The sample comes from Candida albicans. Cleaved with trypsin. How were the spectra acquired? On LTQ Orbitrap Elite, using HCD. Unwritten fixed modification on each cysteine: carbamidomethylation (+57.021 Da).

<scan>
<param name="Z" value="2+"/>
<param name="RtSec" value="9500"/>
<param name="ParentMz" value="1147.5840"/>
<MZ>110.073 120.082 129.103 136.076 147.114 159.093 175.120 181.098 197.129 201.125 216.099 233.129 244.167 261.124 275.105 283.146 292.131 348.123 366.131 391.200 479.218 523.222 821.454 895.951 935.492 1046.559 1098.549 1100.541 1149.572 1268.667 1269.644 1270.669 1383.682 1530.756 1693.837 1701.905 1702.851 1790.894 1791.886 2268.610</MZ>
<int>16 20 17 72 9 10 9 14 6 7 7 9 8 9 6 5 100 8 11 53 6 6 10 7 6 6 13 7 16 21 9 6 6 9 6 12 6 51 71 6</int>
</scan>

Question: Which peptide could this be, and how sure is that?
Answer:
  YQVIPYFN(+0.98)GIYNPISSYVR, probability 98%

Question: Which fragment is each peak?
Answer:
m/z 120.082: Imm-F
m/z 136.076: Imm-Y
m/z 175.120: y1
m/z 201.125: int IS
m/z 233.129: int PY-CO
m/z 261.124: int PY
m/z 275.105: b2-NH3
m/z 292.131: b2
m/z 391.200: b3
m/z 523.222: int PYFN(+0.98)
m/z 821.454: y7
m/z 895.951: y15++
m/z 935.492: y8
m/z 1098.549: y9
m/z 1268.667: y11
m/z 1383.682: y12
m/z 1530.756: y13
m/z 1693.837: y14
m/z 1790.894: y15
m/z 1791.886: y15 iso1

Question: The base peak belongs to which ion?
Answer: m/z 292.131 = b2; the first 2 residues (YQ), charge 1+.

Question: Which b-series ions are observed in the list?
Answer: b2 and b3.

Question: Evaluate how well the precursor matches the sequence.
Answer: Calc. m/z 1147.5782, error +5.0 ppm.